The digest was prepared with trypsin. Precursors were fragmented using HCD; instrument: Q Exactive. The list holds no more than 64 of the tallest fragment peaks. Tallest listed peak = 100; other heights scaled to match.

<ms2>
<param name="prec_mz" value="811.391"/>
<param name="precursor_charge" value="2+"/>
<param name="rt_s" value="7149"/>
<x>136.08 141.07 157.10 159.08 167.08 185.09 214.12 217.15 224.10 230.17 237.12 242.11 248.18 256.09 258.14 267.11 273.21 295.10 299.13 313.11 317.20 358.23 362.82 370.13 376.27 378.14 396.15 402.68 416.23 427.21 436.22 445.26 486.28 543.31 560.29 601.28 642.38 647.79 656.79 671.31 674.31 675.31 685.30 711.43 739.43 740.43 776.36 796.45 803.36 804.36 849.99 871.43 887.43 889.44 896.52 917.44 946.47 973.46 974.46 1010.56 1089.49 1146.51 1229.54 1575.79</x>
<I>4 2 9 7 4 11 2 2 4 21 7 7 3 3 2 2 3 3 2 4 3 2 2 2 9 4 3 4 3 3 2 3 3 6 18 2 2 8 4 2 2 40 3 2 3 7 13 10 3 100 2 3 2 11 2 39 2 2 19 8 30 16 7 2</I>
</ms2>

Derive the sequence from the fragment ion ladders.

A neutral mass of 1620.767 Da follows from the precursor at m/z 811.391 with charge 2+.

b series, reading in from the N-terminus, initial value a proton (1.007):
b1 317.20: +316.19 = S with the terminal +229.16
b2 445.26: +128.06 = Q
b3 560.29: +115.03 = D
b4 675.31: +115.02 = D
b5 804.36: +129.05 = E
b6 917.44: +113.08 = L/I
b7 974.46: +57.02 = G
b8 1089.49: +115.03 = D
b9 1146.51: +57.02 = G
Subtract the last b ion from the whole peptide (MH+, less water): 457.25 = a gap, not read here

That gives (+229.16)-SQDDELGDG[gap 457.25]; these steps do not settle the rest. Mass does not tell L from I, so L stands for either.

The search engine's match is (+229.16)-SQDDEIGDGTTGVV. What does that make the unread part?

457.25: TTGVV, 457.254 by calculation
Total: 1620.768 Da calculated, 1620.767 Da from the precursor.

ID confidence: 0.99
Fragment matches: 141.07 internal-GT-H2O; 157.10 internal-GV; 159.08 internal-GT; 217.15 y2; 230.17 intact tag; 258.14 internal-TGV; 317.20 b1; 445.26 b2; 560.29 b3; 675.31 b4; 776.36 a5; 804.36 b5; 889.44 a6; 917.44 b6; 946.47 a7; 974.46 b7; 1089.49 b8; 1146.51 b9; 1229.54 b10-H2O